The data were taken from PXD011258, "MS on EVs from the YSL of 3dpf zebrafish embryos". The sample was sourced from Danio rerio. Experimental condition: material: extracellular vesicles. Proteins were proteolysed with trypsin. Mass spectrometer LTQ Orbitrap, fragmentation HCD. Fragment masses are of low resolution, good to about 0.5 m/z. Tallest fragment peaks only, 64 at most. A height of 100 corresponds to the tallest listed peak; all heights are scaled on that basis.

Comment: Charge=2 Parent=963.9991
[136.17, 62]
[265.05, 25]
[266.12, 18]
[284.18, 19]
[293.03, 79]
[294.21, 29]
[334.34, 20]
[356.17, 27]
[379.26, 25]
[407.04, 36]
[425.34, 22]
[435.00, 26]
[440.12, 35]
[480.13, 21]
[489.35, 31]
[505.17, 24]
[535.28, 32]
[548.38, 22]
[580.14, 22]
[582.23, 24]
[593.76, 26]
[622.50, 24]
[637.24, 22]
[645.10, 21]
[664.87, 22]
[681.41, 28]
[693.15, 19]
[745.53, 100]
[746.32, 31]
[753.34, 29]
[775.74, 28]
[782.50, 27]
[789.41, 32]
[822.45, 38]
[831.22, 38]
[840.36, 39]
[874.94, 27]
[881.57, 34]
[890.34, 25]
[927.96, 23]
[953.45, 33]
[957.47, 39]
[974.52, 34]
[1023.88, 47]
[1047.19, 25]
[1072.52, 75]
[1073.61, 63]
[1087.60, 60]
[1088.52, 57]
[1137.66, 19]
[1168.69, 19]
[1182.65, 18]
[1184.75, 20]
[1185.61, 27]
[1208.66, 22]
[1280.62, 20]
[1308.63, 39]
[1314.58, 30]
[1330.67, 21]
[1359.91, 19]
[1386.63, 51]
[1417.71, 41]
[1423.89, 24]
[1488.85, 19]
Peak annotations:
- a2, 265.05
- b2, 293.03
- y3, 407.04
- b3, 440.12
- y4, 535.28
- b5-H2O, 580.14
- y6, 745.53
- b7-H2O, 822.45
- b7, 840.36
- b8, 953.45
- y8, 974.52
- y9, 1087.60
- y10-H2O or b10, 1182.65
ID: YEFASEILQTPIQLM[Oxidation]K (uncertain); or YEFASEILQTPLQLM[Oxidation]K (uncertain)